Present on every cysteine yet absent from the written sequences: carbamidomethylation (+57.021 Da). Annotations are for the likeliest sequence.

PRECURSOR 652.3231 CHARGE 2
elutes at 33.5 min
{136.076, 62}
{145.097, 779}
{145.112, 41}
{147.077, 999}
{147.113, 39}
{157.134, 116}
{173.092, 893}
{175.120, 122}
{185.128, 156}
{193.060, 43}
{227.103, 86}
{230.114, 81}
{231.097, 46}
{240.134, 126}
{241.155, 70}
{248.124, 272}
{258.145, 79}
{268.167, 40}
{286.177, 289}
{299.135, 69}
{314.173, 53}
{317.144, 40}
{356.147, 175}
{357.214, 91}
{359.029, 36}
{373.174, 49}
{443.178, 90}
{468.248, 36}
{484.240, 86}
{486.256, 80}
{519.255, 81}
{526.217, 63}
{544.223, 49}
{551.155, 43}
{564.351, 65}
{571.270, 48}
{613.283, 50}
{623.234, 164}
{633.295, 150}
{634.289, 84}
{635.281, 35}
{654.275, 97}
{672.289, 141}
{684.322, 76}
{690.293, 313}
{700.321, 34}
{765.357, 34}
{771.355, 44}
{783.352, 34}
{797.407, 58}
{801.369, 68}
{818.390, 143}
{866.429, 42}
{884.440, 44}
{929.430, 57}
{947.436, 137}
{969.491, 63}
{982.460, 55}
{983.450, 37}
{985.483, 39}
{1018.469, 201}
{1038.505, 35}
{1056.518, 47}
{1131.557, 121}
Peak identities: 147.077 is y1 | 248.124 is y2 | 690.293 is y6 | 818.390 is y7 | 947.436 is y8 | 1018.469 is y9 | 1131.557 is y10 | 173.092 is b2 | 286.177 is b3 | 357.214 is b4 | 486.256 is b5 | 969.491 is b9 | 1056.518 is b10 | 230.114 is y2-H2O | 231.097 is y2-NH3 | 317.144 is y3-H2O | 672.289 is y6-H2O | 801.369 is y7-NH3 | 929.430 is y8-H2O | 268.167 is b3-H2O | 468.248 is b5-H2O | 1038.505 is b10-H2O | 145.097 is a2 | 157.134 is int. AL-CO | 185.128 is int. AL | 227.103 is int. PE | 240.134 is int. EK-H2O | 258.145 is int. EK | 314.173 is int. LAE | 356.147 is int. PEE | 443.178 is int. PEES | 484.240 is int. EKPE | 544.223 is int. PEEST
Possible peptides:
1. TALAEKPEESTQ 99%
Formula: C54H90N14O23; Cleavages seen: 8 of 11; Observed mass: 1302.632 Da

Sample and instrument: Source organism: Bombyx mori. Sample conditions: material: whole animal; time: egg, freshly laid (white); stage: egg. The peptides come from proteins digested with trypsin. How were the spectra acquired? On Orbitrap Exploris 480, using HCD.